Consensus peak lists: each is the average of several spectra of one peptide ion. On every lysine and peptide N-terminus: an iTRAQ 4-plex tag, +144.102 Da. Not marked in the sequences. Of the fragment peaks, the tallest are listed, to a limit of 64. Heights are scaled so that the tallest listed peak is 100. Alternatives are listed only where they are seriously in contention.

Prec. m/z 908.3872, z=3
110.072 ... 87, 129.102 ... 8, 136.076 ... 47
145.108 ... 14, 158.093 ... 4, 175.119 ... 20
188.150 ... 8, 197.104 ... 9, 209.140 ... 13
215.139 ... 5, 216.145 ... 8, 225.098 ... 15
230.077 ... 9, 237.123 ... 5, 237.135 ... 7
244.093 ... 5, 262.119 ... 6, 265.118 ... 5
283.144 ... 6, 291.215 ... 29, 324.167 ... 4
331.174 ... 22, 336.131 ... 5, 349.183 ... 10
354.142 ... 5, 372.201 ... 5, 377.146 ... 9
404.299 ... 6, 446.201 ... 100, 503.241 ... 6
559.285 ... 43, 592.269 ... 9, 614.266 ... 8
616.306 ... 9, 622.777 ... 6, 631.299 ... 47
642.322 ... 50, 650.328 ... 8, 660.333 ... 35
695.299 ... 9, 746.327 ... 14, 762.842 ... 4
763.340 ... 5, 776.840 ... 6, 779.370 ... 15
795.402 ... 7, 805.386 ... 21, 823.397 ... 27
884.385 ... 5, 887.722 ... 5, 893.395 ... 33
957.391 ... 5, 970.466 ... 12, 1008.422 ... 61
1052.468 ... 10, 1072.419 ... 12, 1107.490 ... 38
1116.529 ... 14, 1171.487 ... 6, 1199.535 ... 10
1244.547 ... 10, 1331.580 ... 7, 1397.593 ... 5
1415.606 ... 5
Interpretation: ADDLTYFNDESHVDFDQM(+15.99)NMR
How sure: fair
Other candidates: ADDLTYFNDESHVDFDQMNM(+15.99)R [speculative]
The site of the modification is ambiguous.
Protein match: Aminopeptidase N (M1AAP, O96935); Protein positions: 875-895; Taxon: Plasmodium falciparum
Labelled peaks (first sequence): 446.201 = b3; 110.072 = imm(H); 1008.422 = y8-CH4SO; 642.322 = b5-H2O; 136.076 = imm(Y); 631.299 = y5-CH4SO; 559.285 = b4; 1107.490 = y9-CH4SO; 660.333 = b5; 893.395 = y7-CH4SO; 823.397 = b6; 331.174 = b2; 805.386 = b6-H2O; 175.119 = y1; 225.098 = internal SH; 145.108 = tag ion; 746.327 = y6-CH4SO; 209.140 = internal HV-CO; 1072.419 = y8; 970.466 = b7; 1199.535 = b9; 1244.547 = y10-CH4SO; 695.299 = y5; 230.077 = internal ND; 197.104 = internal SH-CO; 377.146 = internal FND; 188.150 = a1; 216.145 = b1; 237.135 = internal HV; 1331.580 = y11-CH4SO; 795.402 = a6; 503.241 = y4-CH4SO; 1171.487 = y9; 776.840 = b12++; 262.119 = internal FN; 265.118 = internal TY; 244.093 = internal DQ; 957.391 = y7; 237.123 = internal TY-CO; 1415.606 = b11; 1397.593 = b11-H2O; 336.131 = internal ESH-H2O; 215.139 = internal LT; 354.142 = internal ESH; 158.093 = y1-NH3; 324.167 = internal SHV

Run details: Source species: Plasmodium falciparum. Fragmentation | HCD.